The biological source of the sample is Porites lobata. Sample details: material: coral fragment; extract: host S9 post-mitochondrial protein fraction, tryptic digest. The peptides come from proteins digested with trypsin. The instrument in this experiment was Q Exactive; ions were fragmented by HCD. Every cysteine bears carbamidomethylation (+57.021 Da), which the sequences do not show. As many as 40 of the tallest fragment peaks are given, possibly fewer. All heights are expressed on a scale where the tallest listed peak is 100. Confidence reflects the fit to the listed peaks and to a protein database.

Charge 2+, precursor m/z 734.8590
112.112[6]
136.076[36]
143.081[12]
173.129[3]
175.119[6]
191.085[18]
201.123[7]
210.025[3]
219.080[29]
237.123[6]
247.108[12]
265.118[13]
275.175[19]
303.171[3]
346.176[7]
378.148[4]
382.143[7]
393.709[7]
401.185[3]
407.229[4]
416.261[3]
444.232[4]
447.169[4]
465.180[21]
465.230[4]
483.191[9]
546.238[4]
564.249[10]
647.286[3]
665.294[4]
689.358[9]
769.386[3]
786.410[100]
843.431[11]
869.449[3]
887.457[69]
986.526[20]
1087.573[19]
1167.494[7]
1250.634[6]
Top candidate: SMYTVTPGSEQIR
P(correct): 99%
PTMs: none
Calculated monoisotopic mass: 1467.7028 Da
Matched intensity: 82%
Bond coverage: 8 of 12
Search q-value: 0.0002
Species: Porites lobata
Precursor neutral mass: 1467.703 Da
Identified fragments:
175.119	y1 +R
416.261	y3 +QI
689.358	y6 +GSE
786.410	y7 +P
393.709	y7(2+)
887.457	y8 +T
444.232	y8(2+)
986.526	y9 +V
1087.573	y10 +T
1250.634	y11 +Y
219.080	b2 +SM
382.143	b3 +Y
483.191	b4 +T
769.386	y7-NH3
869.449	y8-H2O
465.180	b4-H2O
564.249	b5-H2O
665.294	b6-H2O
191.085	a2
173.129	TV-CO internal
201.123	TV internal
237.123	YT-CO internal
247.108	YT-H2O internal
265.118	YT internal
136.076	Imm-Y